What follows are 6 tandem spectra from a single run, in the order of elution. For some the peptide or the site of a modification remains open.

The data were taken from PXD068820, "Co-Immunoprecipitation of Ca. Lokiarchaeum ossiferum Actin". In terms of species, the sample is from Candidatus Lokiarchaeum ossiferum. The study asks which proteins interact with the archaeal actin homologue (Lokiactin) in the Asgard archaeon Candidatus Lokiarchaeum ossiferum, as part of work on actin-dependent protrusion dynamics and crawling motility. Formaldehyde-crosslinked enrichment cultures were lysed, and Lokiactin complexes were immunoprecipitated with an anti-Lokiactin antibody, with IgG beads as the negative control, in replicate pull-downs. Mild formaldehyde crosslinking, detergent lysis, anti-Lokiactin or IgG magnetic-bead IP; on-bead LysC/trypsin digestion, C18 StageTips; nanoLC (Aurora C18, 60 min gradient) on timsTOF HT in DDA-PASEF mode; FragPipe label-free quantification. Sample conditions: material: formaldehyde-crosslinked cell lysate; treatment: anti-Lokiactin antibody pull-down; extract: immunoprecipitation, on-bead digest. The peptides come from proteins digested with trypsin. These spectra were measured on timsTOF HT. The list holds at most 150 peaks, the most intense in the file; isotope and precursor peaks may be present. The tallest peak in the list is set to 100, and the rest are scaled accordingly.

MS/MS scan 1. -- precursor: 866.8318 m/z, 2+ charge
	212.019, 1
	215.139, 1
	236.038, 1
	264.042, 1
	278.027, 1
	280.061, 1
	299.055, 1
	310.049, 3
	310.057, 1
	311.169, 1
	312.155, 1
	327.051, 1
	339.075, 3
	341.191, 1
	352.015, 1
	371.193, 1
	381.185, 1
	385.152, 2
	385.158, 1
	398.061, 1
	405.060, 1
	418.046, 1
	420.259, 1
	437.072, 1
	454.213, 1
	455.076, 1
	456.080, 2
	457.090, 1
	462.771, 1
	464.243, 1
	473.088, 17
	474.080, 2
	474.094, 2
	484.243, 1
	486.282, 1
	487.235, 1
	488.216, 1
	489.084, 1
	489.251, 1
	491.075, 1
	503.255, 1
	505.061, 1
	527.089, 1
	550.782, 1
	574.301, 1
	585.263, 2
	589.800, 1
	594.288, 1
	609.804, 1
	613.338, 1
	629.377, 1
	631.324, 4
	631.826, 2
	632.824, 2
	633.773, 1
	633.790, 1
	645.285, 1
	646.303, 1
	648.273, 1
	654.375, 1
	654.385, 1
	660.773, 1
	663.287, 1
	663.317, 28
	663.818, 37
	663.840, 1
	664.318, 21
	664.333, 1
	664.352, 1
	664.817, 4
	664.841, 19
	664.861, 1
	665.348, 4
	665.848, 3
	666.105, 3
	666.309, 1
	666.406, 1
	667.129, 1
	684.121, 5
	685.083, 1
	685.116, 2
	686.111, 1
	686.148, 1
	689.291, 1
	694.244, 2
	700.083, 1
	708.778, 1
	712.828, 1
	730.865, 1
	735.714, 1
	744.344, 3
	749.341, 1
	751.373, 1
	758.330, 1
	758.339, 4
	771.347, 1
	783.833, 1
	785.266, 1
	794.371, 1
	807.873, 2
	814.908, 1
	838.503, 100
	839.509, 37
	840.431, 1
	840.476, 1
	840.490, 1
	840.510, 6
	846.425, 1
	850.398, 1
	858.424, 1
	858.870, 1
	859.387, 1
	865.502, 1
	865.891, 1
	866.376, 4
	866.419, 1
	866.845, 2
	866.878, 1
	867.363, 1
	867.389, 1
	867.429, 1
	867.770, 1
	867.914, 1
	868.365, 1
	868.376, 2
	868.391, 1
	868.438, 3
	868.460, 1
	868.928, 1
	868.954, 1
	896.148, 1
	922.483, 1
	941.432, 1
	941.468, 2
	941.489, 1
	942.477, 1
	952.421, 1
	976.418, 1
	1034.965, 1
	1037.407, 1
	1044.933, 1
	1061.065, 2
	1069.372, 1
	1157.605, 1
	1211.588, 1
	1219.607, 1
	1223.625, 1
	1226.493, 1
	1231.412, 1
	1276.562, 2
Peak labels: nothing assigned
Ranking: no reliable match
Neutral mass: 1731.649 Da

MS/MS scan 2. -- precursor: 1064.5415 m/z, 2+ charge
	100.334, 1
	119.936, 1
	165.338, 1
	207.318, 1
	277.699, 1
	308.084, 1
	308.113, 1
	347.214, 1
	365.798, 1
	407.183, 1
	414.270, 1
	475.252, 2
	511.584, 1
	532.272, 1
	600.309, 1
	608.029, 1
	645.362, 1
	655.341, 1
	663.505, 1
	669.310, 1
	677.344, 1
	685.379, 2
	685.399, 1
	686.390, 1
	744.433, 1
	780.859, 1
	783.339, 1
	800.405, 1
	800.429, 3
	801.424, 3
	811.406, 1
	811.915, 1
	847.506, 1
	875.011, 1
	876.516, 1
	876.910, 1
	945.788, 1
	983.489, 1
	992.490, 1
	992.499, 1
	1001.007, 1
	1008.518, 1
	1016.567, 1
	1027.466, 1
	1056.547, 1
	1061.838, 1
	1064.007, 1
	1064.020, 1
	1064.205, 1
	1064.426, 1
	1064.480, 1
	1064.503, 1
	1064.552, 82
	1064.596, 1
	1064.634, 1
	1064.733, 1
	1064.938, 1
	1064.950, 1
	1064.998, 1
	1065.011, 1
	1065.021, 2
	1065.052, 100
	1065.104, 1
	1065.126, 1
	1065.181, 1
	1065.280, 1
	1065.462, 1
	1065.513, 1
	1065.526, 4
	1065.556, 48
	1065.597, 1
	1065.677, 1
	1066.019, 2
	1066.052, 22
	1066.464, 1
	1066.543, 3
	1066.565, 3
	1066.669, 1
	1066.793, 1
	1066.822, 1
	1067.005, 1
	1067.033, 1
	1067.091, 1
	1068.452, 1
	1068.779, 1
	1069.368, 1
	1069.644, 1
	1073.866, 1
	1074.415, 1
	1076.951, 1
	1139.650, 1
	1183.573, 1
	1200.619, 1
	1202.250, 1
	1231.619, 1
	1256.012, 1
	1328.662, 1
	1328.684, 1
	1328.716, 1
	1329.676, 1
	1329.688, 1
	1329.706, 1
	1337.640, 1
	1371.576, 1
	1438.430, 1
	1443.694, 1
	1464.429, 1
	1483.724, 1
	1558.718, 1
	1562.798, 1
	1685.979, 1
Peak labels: 475.252 -> y(4) | 532.272 -> y(5) | 645.362 -> y(6) | 744.433 -> y(7) | 1231.619 -> y(12) | 1328.684 -> y(13) | 1443.694 -> y(14) | 1558.718 -> y(15) | 685.379 -> b(6) | 800.405 -> b(7) | 600.309 -> b(11) 2+ | 1483.724 -> b(14) | 1329.676 -> y(13) 13C | 1329.688 -> y(13) 13C
Ranking:
1) IQSLKDDPSQSANVLGEAQK - 0.70
Neutral mass: 2127.068 Da

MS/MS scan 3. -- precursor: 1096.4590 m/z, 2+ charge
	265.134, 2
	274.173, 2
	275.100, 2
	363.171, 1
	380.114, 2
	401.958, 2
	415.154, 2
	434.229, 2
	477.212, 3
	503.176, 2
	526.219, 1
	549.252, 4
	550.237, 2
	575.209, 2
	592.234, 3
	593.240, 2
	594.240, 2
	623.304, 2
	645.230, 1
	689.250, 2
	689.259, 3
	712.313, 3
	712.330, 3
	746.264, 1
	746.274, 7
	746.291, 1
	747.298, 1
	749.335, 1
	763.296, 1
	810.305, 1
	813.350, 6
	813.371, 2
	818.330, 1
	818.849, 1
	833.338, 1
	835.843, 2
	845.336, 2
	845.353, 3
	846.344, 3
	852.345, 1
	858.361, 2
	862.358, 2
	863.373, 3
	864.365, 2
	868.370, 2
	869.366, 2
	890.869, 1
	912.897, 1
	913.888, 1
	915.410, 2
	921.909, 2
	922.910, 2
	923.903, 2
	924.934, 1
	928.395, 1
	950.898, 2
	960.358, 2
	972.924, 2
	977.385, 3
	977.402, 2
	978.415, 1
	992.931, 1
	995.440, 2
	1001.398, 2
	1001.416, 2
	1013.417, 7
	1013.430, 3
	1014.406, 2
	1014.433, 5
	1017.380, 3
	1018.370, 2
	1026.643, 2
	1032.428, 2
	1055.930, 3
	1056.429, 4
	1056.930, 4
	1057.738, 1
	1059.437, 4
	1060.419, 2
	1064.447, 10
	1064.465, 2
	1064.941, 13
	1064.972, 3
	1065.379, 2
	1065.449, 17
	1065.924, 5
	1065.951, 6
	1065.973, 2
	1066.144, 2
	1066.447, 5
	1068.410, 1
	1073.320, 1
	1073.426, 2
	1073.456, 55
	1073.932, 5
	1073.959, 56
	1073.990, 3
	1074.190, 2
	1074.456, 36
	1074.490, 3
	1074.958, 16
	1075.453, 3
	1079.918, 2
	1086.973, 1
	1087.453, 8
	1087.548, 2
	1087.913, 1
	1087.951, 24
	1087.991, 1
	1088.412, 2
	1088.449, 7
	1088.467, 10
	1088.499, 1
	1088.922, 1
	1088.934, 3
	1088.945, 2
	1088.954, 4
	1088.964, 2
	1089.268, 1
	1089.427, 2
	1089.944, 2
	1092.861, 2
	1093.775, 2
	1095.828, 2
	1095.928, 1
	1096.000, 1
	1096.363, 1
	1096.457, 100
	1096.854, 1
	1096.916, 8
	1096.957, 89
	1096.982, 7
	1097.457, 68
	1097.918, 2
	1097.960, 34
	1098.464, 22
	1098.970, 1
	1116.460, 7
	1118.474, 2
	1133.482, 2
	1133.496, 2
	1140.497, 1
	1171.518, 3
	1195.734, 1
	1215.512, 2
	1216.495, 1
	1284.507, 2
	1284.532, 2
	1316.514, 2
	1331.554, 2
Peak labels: 434.229 -> y(4) | 549.252 -> y(5) | 712.313 -> y(6) | 813.371 -> y(7) | 1215.512 -> y(10) | 858.361 -> y(15) 2+ | 950.898 -> y(17) 2+ | 1032.428 -> y(18) 2+ | 363.171 -> b(3) | 477.212 -> b(4) | 592.234 -> b(5) | 763.296 -> b(7) | 862.358 -> b(8) | 977.402 -> b(9) | 1064.447 -> b(10) | 275.100 -> b(2)-NH3 | 575.209 -> b(5)-NH3 | 689.250 -> b(6)-NH3 | 746.274 -> b(7)-NH3 | 845.336 -> b(8)-NH3 | 960.358 -> b(9)-NH3 | 1087.453 -> parent-H2O 2+ | 1087.951 -> parent-NH3 2+ | 1096.457 -> parent 2+ | 593.240 -> b(5) 13C | 1088.449 -> parent-NH3 2+ 13C | 1096.957 -> parent 2+ 13C | 1097.457 -> parent 2+ 13C2 | 1097.960 -> parent 2+ 13C3
Ranking:
1) QYANDNGVDSEWTYDDATK - 0.75
Neutral mass: 2190.903 Da

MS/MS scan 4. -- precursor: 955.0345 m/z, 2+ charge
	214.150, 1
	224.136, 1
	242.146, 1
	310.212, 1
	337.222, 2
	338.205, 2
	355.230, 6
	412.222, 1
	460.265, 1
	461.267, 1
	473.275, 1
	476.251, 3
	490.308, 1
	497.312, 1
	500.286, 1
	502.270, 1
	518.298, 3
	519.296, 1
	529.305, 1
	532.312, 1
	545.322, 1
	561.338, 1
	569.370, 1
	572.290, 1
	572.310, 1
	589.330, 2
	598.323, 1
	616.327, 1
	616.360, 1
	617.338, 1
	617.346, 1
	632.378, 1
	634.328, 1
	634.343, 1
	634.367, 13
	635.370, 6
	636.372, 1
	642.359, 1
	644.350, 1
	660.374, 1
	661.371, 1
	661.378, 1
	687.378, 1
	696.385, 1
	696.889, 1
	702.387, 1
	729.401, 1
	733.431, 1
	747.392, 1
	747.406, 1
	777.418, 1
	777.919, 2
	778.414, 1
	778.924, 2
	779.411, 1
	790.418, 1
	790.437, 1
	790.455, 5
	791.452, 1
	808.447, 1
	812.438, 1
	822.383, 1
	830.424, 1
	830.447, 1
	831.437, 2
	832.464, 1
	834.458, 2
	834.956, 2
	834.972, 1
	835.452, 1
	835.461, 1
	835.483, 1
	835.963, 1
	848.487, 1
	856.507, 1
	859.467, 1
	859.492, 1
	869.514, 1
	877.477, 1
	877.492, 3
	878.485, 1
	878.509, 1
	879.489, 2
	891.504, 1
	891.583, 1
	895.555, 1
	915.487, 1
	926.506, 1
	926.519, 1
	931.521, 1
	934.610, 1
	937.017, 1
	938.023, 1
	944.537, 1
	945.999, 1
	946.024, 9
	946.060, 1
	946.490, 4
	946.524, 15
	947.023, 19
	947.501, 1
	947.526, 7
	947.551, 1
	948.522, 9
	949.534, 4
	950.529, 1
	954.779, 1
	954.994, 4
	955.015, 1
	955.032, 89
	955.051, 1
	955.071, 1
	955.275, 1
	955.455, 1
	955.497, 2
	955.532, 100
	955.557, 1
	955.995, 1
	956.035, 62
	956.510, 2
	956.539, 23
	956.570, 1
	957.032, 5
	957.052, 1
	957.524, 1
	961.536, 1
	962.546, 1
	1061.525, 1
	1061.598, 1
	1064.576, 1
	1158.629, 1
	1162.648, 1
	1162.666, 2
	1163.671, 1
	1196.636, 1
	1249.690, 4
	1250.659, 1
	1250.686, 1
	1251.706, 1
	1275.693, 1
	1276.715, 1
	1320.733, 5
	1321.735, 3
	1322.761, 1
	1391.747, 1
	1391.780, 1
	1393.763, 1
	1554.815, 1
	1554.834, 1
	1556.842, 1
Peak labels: 634.367 -> y(5) | 733.431 -> y(6) | 790.455 -> y(7) | 877.492 -> y(8) | 948.522 -> y(9) | 1061.598 -> y(10) | 616.360 -> y(5)-H2O | 617.338 -> y(5)-NH3 | 859.467 -> y(8)-H2O | 1158.629 -> y(11)-H2O | 946.024 -> parent-NH3 2+ | 635.370 -> y(5) 13C | 636.372 -> y(5) 13C2 | 791.452 -> y(7) 13C | 946.524 -> parent-NH3 2+ 13C | 947.023 -> parent-NH3 2+ 13C2 | 947.526 -> parent-NH3 2+ 13C3 | 949.534 -> y(9) 13C | 950.529 -> y(9) 13C2
Ranking:
1) LLIYAASDLASGVPSRFK at M+1 - 0.90
Theoretical neutral mass: 1907.0516 Da; Share of listed intensity explained: 19%; Bond coverage: 6 of 17; Neutral mass: 1908.054 Da (M+1 peak); Stretches of unproven order: L1-D8, P14-K18

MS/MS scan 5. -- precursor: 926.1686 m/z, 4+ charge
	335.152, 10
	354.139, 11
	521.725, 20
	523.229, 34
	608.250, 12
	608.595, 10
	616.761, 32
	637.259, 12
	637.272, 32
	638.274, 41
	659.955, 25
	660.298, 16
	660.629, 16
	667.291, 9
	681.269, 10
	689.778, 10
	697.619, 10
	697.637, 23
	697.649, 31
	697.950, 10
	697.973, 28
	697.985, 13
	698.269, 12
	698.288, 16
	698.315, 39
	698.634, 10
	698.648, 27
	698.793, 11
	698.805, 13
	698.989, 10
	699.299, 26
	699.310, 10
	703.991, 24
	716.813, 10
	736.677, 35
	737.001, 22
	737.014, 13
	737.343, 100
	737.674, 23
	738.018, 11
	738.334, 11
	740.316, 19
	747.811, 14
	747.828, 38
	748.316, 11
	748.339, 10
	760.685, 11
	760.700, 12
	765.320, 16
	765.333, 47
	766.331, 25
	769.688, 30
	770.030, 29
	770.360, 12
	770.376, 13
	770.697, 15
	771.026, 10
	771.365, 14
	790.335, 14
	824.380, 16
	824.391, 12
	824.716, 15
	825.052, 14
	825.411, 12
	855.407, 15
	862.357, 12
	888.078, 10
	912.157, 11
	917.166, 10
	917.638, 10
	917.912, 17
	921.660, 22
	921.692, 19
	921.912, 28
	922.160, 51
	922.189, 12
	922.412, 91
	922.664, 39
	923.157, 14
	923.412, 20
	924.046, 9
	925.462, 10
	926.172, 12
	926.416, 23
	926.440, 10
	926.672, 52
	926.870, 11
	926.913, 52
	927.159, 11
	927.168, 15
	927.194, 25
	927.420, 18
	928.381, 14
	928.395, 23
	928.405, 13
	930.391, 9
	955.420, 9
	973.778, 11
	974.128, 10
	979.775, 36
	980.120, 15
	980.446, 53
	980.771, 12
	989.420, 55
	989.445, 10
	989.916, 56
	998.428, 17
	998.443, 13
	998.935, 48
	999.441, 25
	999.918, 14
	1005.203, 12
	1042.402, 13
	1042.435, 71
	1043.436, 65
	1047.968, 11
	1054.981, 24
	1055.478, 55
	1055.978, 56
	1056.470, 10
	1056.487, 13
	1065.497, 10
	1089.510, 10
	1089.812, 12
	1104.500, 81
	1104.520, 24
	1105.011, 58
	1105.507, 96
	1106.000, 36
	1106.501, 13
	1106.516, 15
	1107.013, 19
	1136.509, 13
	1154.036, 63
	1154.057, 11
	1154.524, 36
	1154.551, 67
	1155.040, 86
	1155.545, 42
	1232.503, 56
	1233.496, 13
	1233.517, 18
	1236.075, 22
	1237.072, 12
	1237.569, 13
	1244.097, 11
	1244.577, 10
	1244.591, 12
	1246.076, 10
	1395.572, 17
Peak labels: 335.152 -> y(2) | 523.229 -> y(4) | 637.272 -> y(5) | 765.333 -> y(6) | 928.395 -> y(7) | 1042.435 -> y(8) | 521.725 -> y(8) 2+ | 1232.503 -> y(9) | 616.761 -> y(9) 2+ | 1395.572 -> y(10) | 698.288 -> y(10) 2+ | 747.828 -> y(11) 2+ | 1136.509 -> y(30) 3+ | 998.428 -> b(19) 2+ | 1054.981 -> b(20) 2+ | 1104.500 -> b(21) 2+ | 736.677 -> b(21) 3+ | 1154.036 -> b(22) 2+ | 769.688 -> b(22) 3+ | 979.775 -> b(26) 3+ | 608.250 -> y(9)-NH3 2+ | 689.778 -> y(10)-NH3 2+ | 1089.510 -> y(19)-NH3 2+ | 989.420 -> b(19)-H2O 2+ | 921.660 -> parent-H2O 4+ | 921.912 -> parent-NH3 4+ | 737.014 -> b(21) 3+ 13C | 766.331 -> y(6) 13C | 922.160 -> parent-NH3 4+ 13C | 922.412 -> parent-NH3 4+ 13C2 | 922.664 -> parent-NH3 4+ 13C3 | 989.916 -> b(19)-H2O 2+ 13C | 1043.436 -> y(8) 13C | 1055.478 -> b(20) 2+ 13C | 1055.978 -> b(20) 2+ 13C2 | 1056.487 -> b(20) 2+ 13C3 | 1105.011 -> b(21) 2+ 13C | 1105.507 -> b(21) 2+ 13C2 | 1106.000 -> b(21) 2+ 13C3 | 1233.496 -> y(9) 13C | 1233.517 -> y(9) 13C
Ranking:
1) MYFLTAHHC(cam)GMGTASTAASIVVYW(kyn)NYQNSTC(cam)R - 0.40
Neutral mass: 3700.645 Da

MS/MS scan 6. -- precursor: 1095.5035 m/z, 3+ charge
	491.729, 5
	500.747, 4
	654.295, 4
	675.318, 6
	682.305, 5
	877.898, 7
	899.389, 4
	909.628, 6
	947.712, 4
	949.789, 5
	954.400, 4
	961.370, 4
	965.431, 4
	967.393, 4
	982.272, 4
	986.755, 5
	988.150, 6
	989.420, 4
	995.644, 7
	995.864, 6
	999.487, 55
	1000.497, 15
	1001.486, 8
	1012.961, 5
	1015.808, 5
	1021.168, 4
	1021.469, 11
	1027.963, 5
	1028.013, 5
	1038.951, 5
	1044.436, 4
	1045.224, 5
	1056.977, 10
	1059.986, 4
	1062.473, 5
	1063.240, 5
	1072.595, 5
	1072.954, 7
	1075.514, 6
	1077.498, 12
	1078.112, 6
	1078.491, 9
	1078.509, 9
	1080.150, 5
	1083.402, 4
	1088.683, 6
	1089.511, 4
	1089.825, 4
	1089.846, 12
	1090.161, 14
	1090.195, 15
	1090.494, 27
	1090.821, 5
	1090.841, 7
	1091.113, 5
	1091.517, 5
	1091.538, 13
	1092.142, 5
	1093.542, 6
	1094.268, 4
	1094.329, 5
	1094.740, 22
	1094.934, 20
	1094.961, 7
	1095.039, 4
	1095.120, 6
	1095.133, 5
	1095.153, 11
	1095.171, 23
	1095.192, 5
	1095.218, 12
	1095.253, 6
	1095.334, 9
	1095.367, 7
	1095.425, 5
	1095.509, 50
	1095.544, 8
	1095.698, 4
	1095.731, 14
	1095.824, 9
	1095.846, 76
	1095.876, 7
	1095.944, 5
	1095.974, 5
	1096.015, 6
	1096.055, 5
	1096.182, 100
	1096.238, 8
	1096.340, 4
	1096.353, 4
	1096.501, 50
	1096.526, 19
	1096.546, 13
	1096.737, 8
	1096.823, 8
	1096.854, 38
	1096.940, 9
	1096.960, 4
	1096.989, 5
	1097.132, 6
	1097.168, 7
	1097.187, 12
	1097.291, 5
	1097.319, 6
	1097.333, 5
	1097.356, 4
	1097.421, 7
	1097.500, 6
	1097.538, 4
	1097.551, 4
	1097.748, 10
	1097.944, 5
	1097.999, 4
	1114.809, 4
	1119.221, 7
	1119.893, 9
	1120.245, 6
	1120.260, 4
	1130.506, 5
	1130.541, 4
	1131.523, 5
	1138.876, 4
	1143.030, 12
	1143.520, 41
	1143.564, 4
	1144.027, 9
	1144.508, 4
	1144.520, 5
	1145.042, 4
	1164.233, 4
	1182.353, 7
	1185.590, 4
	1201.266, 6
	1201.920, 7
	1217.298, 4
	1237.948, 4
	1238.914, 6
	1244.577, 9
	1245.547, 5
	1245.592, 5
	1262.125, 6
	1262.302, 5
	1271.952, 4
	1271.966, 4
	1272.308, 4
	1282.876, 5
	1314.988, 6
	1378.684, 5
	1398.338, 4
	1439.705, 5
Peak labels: nothing assigned
Ranking: no reliable match
Neutral mass: 3283.489 Da